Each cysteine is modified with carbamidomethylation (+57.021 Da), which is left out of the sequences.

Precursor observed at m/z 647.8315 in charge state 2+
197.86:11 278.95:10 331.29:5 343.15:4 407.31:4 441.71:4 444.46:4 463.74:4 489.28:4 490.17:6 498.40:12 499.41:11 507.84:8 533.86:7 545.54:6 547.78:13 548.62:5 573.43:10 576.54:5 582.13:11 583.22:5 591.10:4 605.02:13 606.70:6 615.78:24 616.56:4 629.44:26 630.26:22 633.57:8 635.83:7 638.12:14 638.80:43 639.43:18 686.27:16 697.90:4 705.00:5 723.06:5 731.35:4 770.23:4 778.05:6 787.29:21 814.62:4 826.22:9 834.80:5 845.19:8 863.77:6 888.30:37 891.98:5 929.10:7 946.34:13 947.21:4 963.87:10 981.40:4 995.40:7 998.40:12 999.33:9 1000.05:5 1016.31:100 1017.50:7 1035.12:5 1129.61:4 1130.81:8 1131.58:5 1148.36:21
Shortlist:
1. MM(+15.99)QTTNQIALK - fair, 75%
2. M(+15.99)MQTTNQIALK - speculative, 20%
Species: Trichococcus patagoniensis
Peak identities (top candidate):
686.27  y6
787.29  y7
888.30  y8
1016.31  y9
582.13  y10++
278.95  b2
723.06  b6
1148.36  b10
770.23  y7-NH3
998.40  y9-H2O
591.10  b5-H2O
946.34  b8-H2O
638.80  p-H2O++
639.43  p-NH3++
999.33  y9-H2O 13C
1017.50  y9 13C

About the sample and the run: The origin of the sample is Trichococcus patagoniensis. Recorded for this sample: strain: DSM 18806T; material: cells; treatment: growth at 30 °C; extract: French press lysate, in-gel tryptic digest; fraction: gel slice c. The peptides result from digestion with trypsin. Tandem mass spectra were obtained on LTQ Orbitrap by means of CID fragmentation. Expect fragment mass errors of up to 0.5 m/z.